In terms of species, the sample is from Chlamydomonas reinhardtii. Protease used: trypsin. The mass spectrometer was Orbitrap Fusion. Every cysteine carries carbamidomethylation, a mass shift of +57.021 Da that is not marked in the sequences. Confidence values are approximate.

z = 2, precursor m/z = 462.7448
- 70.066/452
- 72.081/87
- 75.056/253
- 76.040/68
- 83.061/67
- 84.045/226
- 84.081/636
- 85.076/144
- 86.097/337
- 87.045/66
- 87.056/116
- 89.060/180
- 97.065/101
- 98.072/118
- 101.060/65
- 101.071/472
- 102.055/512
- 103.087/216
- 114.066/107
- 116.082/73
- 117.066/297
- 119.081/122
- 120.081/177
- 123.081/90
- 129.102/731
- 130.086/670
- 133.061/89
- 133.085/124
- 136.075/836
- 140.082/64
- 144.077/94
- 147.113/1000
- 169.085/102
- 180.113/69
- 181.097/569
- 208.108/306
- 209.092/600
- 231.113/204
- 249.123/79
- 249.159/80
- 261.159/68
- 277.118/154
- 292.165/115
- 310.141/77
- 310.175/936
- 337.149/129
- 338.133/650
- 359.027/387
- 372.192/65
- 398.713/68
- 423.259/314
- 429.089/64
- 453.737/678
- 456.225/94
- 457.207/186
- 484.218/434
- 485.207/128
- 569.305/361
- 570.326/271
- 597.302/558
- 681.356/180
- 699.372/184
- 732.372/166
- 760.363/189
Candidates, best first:
* QPEFLYK, very strong
PTMs: none; Elemental formula: C45H65N9O12; Explained intensity: 71%; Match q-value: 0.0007; Precursor neutral mass: 923.475 Da
Ions assigned:
- 70.066/452 "Imm-P"
- 72.081/87 "none"
- 75.056/253 "none"
- 76.040/68 "none"
- 83.061/67 "none"
- 84.045/226 "Imm-E-H2O"
- 84.081/636 "Imm-K-NH3"
- 85.076/144 "none"
- 86.097/337 "Imm-L/I"
- 87.045/66 "none"
- 87.056/116 "none"
- 89.060/180 "none"
- 97.065/101 "none"
- 98.072/118 "none"
- 101.060/65 "none"
- 101.071/472 "a1"
- 102.055/512 "Imm-E"
- 103.087/216 "none"
- 114.066/107 "none"
- 116.082/73 "none"
- 117.066/297 "none"
- 119.081/122 "none"
- 120.081/177 "Imm-F"
- 123.081/90 "none"
- 129.102/731 "y1-H2O"
- 130.086/670 "y1-NH3"
- 133.061/89 "none"
- 133.085/124 "none"
- 136.075/836 "Imm-Y"
- 140.082/64 "none"
- 144.077/94 "none"
- 147.113/1000 "y1"
- 169.085/102 "none"
- 180.113/69 "none"
- 181.097/569 "none"
- 208.108/306 "b2-H2O"
- 209.092/600 "b2-NH3"
- 231.113/204 "none"
- 249.123/79 "internal EF-CO"
- 249.159/80 "none"
- 261.159/68 "internal FL"
- 277.118/154 "internal EF"
- 292.165/115 "y2-H2O"
- 310.141/77 "none"
- 310.175/936 "y2"
- 337.149/129 "b3-H2O"
- 338.133/650 "b3-NH3"
- 359.027/387 "none"
- 372.192/65 "none"
- 398.713/68 "y6++"
- 423.259/314 "y3"
- 429.089/64 "none"
- 453.737/678 "precursor-H2O++"
- 456.225/94 "none"
- 457.207/186 "none"
- 484.218/434 "b4-H2O"
- 485.207/128 "b4-NH3"
- 569.305/361 "none"
- 570.326/271 "y4"
- 597.302/558 "b5-H2O"
- 681.356/180 "y5-H2O"
- 699.372/184 "y5"
- 732.372/166 "none"
- 760.363/189 "b6-H2O"